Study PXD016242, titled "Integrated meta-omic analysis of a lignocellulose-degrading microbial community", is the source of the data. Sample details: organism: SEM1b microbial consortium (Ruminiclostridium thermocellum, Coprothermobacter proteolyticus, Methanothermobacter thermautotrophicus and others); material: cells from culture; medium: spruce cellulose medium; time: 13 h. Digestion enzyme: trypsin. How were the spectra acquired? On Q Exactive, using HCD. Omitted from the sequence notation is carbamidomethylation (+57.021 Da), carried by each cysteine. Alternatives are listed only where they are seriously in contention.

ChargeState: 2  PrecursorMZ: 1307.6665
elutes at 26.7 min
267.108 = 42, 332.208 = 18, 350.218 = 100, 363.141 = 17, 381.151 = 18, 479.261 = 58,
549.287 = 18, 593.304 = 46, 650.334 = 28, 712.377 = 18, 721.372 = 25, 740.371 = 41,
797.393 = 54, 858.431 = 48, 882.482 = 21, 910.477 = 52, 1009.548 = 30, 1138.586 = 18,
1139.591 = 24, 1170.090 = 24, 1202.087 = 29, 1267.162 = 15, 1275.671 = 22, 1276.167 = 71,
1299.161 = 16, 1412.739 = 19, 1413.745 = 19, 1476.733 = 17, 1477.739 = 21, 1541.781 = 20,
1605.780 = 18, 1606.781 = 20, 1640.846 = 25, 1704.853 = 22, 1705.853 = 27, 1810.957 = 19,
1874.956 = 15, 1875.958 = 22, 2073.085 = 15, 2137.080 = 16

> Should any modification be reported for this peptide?
Yes. What should be reported: oxidation on M13 and deamidation on Q23.

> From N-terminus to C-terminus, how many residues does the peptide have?
24 residues long.

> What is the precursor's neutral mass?
The m/z less the proton mass (1.00728), all multiplied by 2, is 2613.318 Da.

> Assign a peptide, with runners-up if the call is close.
VIHENFGIVEGLM[Oxidation]TTVHATTATQ[Deamidated]K (95%)

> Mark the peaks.
y5 at 549.287; y6 at 650.334; y7 at 721.372; y8 at 858.431; y14 at 1476.733; y15 at 1605.780; y16 at 1704.853; y18 at 1874.956; b3 at 350.218; b4 at 479.261; b5 at 593.304; b6 at 740.371; b7 at 797.393; b8 at 910.477; b9 at 1009.548; b10 at 1138.586; b22++ at 1170.090; y14-CH4SO at 1412.739; y15-CH4SO at 1541.781; y16-CH4SO at 1640.846; y18-CH4SO at 1810.957; b3-H2O at 332.208; a6 at 712.377; a8 at 882.482; precursor-CH4SO++ at 1275.671; int(HE) at 267.108; int(HEN-H2O) at 363.141; int(HEN) at 381.151; b10 13C at 1139.591; y14-CH4SO 13C at 1413.745; y14 13C at 1477.739; y15 13C at 1606.781; y16 13C at 1705.853; y18 13C at 1875.958

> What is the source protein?
Glyceraldehyde-3-phosphate dehydrogenase (Cthe_0137, A3DBP9, Acetivibrio thermocellus), residues 162 to 185.